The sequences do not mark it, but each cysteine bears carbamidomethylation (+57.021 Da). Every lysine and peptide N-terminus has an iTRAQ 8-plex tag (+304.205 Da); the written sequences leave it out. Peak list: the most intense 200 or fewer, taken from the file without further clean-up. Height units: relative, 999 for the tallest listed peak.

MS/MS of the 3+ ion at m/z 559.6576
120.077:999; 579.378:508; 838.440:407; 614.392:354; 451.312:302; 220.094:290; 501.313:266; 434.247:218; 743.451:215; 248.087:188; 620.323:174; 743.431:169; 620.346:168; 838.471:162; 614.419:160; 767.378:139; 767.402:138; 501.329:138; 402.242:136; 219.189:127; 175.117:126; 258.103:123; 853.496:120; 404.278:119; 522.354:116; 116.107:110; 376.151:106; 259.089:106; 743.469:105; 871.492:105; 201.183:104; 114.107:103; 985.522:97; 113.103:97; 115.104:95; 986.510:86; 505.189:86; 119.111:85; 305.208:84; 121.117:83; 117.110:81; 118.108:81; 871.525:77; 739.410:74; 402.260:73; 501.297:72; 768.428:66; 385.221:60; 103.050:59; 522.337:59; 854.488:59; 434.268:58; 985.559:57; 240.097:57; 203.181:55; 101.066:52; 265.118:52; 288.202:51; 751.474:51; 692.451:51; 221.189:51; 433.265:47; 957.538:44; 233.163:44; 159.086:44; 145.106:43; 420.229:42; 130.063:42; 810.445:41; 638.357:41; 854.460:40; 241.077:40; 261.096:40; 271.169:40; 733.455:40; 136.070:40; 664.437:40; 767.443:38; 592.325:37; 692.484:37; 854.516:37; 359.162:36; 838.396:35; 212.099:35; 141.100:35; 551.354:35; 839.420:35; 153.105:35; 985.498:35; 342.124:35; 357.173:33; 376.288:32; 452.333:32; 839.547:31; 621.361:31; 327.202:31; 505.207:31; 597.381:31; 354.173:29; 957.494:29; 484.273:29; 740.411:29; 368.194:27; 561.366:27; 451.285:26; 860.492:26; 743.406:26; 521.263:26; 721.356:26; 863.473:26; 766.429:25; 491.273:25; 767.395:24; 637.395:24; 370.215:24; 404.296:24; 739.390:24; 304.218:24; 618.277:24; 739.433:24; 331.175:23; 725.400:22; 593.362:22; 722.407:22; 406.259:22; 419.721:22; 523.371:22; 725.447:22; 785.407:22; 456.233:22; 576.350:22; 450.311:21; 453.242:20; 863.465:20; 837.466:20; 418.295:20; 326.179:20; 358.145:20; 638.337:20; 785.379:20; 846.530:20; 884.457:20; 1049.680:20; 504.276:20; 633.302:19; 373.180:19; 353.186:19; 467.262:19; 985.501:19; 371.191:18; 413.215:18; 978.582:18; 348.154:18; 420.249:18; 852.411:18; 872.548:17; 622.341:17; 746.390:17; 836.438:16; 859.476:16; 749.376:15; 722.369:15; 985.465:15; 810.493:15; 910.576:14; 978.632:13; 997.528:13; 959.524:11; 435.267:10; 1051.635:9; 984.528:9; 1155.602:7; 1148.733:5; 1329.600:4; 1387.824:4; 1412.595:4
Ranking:
- EWFAFLGAK	0.99
Elemental formula: C68[13C]14H121N17[15N]2O18
Precursor mass error: -2.2 ppm
Explained intensity: 26%
Residues whose order the peaks leave open: none
Explained peaks: 579.378 -> y3; 838.440 -> b4; 451.312 -> y1; 434.247 -> b1; 620.323 -> b2; 767.402 -> b3; 522.354 -> y2; 116.107 -> tag reporter; 114.107 -> tag reporter; 113.103 -> tag reporter; 115.104 -> tag reporter; 119.111 -> tag reporter; 305.208 -> cleaved tag; 121.117 -> tag reporter; 117.110 -> tag reporter; 118.108 -> tag reporter; 739.410 -> a3; 692.451 -> y4; 592.325 -> a2; 985.498 -> b5; 740.411 -> a3 isotope; 406.259 -> a1; 749.376 -> b3-H2O; 1155.602 -> b7

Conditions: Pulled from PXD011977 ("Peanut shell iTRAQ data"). The sample analysed here came from Arachis hypogaea. The sample: run type: fraction series; material: shell; extract: high-pH reversed-phase peptide fraction; itraq channels: mixed treatment conditions. The enzyme used for digestion was trypsin. Instrument of acquisition: TripleTOF 5600.